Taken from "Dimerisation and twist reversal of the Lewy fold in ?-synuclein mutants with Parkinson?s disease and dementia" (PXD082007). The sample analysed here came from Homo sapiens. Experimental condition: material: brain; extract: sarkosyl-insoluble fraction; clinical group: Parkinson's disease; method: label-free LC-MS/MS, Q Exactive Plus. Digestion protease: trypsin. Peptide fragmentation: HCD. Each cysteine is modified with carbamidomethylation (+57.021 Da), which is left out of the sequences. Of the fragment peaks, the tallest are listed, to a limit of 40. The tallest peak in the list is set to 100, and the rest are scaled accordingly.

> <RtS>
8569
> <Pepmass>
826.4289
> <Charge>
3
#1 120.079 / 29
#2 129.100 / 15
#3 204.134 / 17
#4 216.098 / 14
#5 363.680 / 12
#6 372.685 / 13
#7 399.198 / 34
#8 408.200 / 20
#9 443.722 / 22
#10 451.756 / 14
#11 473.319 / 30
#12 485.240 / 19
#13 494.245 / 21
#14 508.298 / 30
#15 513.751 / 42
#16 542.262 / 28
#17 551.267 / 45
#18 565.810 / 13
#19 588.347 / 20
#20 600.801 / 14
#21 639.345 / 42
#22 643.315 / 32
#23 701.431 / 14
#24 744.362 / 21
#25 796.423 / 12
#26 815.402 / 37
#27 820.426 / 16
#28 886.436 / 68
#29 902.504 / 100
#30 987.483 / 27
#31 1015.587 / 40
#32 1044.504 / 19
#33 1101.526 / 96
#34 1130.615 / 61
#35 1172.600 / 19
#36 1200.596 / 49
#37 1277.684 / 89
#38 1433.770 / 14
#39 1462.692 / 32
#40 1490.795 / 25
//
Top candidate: RGTGGVDTAATGGVFDISNLDRLGK
How sure: 99%
Runners-up: none
Precursor error: -0.9 ppm; Backbone bonds with an ion: 15 of 24; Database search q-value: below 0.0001; Organism: Homo sapiens; Measured neutral mass: 2476.265 Da
Peak annotations:
y8 902.50
b13 1101.53
y11 1277.68
b10 886.44
y10 1130.62
b14 1200.60
b13++ 551.27
b12-H2O++ 513.75
y11++ 639.35
y9 1015.59
b9 815.40
b9-H2O++ 399.20
b7 643.32
b16 1462.69
y4 473.32
y9++ 508.30
imm. F 120.08
b13-H2O++ 542.26
b11 987.48
y14 1490.80
b10++ 443.72
b8 744.36
b11++ 494.25
b9++ 408.20
y5 588.35
b11-H2O++ 485.24
a14 1172.60
b12 1044.50
y2 204.13
p-H2O+++ 820.43
y1-H2O 129.10
y6 701.43
y13 1433.77
y8++ 451.76
b14++ 600.80
internal GTG 216.10
y10++ 565.81
b8++ 372.69
b8-H2O++ 363.68
y15++ 796.42